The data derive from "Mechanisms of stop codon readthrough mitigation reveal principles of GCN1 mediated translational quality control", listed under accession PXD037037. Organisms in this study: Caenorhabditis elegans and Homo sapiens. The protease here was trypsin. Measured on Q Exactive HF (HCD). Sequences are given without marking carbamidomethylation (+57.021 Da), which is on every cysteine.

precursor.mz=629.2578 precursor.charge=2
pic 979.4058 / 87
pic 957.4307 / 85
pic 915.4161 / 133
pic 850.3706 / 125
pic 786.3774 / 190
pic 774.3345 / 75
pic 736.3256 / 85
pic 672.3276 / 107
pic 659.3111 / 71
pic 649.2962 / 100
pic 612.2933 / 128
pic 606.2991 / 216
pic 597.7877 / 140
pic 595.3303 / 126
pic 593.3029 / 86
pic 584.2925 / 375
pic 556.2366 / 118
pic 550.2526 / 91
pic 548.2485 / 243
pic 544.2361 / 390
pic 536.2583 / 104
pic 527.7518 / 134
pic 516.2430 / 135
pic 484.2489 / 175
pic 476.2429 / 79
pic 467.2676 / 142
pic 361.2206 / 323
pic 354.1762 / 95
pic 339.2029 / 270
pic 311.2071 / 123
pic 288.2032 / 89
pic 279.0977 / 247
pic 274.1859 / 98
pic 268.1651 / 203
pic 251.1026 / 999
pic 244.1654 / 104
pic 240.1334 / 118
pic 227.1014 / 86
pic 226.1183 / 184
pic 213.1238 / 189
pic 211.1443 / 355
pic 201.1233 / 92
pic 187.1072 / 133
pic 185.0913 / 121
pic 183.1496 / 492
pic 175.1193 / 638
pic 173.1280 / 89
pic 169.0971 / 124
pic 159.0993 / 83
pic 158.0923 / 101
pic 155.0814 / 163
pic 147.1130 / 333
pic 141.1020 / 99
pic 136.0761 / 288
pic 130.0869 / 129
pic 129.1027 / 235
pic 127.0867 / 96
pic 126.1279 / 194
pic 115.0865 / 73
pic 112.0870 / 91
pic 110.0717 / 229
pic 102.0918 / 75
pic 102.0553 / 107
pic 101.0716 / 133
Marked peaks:
y1 +R 175.12
y4 +PM[+15.9949]E 548.25
y5 +T 649.30
y6 +S 736.33
y7 +N 850.37
y8 +E 979.41
b2 +DY 279.10
y1-NH3 158.09
y4-CH4SO 484.25
y6-CH4SO 672.33
y7-CH4SO 786.38
y8-CH4SO 915.42
a2 251.10
immonium E 102.06
immonium R-NH3 112.09
immonium Y 136.08
Proposed sequence: DYENSTPM[+15.9949]ER
Estimated probability: 0.99
Modifications: oxidation on M8 | Molecular formula: C50H76N14O22S | Monoisotopic mass: 1256.4979 Da | Bond coverage: 6 of 9 | From protein: Phosphoacetylglucosamine mutase (pgm-3, Q19680) | Protein positions: 330-339 | Organism: Caenorhabditis elegans | Observed mass: 1256.501 Da